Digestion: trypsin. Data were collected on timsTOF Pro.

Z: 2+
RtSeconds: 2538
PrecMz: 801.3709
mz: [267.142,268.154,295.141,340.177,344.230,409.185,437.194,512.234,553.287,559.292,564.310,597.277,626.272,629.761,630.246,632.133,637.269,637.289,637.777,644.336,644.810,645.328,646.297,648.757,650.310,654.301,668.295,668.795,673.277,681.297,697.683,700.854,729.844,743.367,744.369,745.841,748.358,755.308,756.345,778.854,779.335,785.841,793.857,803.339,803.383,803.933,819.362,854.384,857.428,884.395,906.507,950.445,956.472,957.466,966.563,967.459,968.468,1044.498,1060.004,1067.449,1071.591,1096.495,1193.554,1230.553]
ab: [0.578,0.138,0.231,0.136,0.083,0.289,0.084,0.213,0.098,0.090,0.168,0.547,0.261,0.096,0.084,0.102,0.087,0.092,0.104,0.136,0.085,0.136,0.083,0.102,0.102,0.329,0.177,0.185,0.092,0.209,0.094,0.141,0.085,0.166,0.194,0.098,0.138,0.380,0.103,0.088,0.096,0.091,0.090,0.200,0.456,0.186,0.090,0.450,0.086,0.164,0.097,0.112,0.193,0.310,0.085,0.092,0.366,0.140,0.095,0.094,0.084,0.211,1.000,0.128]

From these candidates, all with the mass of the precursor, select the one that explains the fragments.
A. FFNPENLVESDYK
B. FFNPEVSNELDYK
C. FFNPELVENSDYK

Answer: C, FFNPELVENSDYK. Matched b and y ion counts: 8 for A, 7 for B and 12 for C.

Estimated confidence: 99%
Annotated peaks:
* 267.142 = a2
* 295.141 = b2
* 409.185 = b3
* 512.234 = y4
* 597.277 = y10++
* 626.272 = y5
* 654.301 = y11++
* 748.358 = b6
* 755.308 = y6
* 854.384 = y7
* 950.445 = y8-NH3
* 967.459 = y8
* 1096.495 = y9
* 1193.554 = y10